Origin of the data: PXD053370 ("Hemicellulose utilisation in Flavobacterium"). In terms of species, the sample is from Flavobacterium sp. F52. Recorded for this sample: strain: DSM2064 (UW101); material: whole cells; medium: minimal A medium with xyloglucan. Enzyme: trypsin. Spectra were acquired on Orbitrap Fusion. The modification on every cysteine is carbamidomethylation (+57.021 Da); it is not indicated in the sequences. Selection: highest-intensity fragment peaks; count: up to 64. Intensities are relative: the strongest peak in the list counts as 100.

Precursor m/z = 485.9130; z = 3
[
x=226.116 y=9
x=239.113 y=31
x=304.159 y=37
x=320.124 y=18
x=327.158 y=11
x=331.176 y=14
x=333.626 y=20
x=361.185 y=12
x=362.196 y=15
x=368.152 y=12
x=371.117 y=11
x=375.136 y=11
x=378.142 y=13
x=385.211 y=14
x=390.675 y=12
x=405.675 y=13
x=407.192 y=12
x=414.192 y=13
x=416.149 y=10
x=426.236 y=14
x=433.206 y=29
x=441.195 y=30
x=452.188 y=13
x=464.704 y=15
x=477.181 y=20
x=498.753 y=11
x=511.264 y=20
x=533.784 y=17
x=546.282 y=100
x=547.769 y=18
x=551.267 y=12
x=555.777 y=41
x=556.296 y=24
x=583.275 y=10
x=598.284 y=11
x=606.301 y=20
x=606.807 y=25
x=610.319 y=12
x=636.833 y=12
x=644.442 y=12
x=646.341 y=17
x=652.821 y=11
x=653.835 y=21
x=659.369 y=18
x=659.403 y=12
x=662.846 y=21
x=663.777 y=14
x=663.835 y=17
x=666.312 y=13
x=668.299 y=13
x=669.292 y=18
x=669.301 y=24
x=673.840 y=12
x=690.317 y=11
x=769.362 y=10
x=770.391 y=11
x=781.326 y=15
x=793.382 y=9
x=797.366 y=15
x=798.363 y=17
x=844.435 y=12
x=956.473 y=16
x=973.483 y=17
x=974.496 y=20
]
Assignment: MLTHEGQIIEER
Conf.: almost certain, 99%
Alternatives: none
Share of listed intensity explained: 42%
Cleavages seen: 10 of 11
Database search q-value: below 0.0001
Measured neutral mass: 1454.717 Da
Residues the ladder does not order: E11-R12
Matched peaks:
* 304.159 = y2
* 368.152 = int(THE)
* 385.211 = y6-H2O++
* 390.675 = b7-NH3++
* 433.206 = y3
* 452.188 = int(HEGQ)
* 546.282 = y4
* 555.777 = y9++
* 606.301 = y10++
* 606.807 = y10++ iso1
* 653.835 = y11-H2O++
* 659.369 = y5
* 662.846 = y11++
* 669.301 = b6
* 769.362 = a7
* 770.391 = y6-NH3
* 797.366 = b7
* 844.435 = y7
* 956.473 = y8-NH3
* 973.483 = y8